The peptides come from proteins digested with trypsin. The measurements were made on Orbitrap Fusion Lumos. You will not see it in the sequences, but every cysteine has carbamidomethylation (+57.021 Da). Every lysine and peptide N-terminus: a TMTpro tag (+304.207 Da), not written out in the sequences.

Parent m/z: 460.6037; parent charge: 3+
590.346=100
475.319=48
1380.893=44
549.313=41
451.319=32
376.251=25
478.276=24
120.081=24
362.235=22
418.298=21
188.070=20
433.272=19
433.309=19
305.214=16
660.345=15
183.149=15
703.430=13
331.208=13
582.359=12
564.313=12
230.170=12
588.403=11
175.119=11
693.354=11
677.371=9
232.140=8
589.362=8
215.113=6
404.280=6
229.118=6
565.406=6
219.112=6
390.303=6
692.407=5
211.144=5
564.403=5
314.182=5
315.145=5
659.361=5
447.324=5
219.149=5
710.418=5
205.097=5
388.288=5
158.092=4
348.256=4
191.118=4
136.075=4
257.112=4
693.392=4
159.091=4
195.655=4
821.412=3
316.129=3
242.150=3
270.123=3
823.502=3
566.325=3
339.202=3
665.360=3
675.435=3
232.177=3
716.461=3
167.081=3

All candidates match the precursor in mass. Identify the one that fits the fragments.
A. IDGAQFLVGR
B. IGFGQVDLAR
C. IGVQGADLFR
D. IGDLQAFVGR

D. The b and y ion matches total 5 for A, 3 for B, 3 for C and 10 for D.

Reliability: firm
Annotation: b3 590.346, b2 475.319, y5 549.313, y4 478.276, imm F 120.081, b1 418.298, intact tag 305.214, y6-NH3 660.345, b4 703.430, y3 331.208, y1 175.119, y6 677.371, y2 232.140, y2-NH3 215.113, int. DL 229.118, int. AF 219.112, a1 390.303, y3-NH3 314.182, a2 447.324, y1-NH3 158.092, int. AF-CO 191.118, int. LQ 242.150, a4 675.435